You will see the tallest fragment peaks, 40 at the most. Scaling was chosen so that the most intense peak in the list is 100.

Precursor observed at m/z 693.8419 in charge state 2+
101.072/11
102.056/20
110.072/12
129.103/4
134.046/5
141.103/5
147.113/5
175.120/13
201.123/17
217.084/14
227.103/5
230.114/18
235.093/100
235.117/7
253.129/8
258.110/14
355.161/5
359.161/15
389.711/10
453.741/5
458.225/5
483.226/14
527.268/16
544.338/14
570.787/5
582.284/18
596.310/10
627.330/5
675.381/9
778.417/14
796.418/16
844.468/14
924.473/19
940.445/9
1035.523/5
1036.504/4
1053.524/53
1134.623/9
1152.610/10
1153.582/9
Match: IPEQQVTQEVTD
Match confidence: 0.98
PTMs: none | Molecular formula: C58H95N15O24 | Cleavages seen: 6 of 11 | Measured neutral mass: 1385.669 Da | Cleavage: one end was not made by the enzyme
Peak annotations: {"y_2": 235.09, "b_9": 1053.52, "immonium E": 102.06, "b_8": 924.47, "int TQ": 230.11, "int VT": 201.12, "b_7": 796.42, "b_7-H2O": 778.42, "int EQ": 258.11, "y_2-H2O": 217.08, "immonium Q": 101.07, "b_10": 1152.61, "b_5": 596.31, "y_1": 134.05, "int VTQE": 458.23, "b_9-H2O": 1035.52, "int PE": 227.10, "int PEQ": 355.16, "b_9-NH3": 1036.50}

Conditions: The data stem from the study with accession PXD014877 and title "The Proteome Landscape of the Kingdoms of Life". The sample: organism: Gallus gallus; fraction: high-pH fraction 7. Protein digestion was performed with trypsin. The peptide ions were fragmented by HCD; the mass spectrometer was Q Exactive.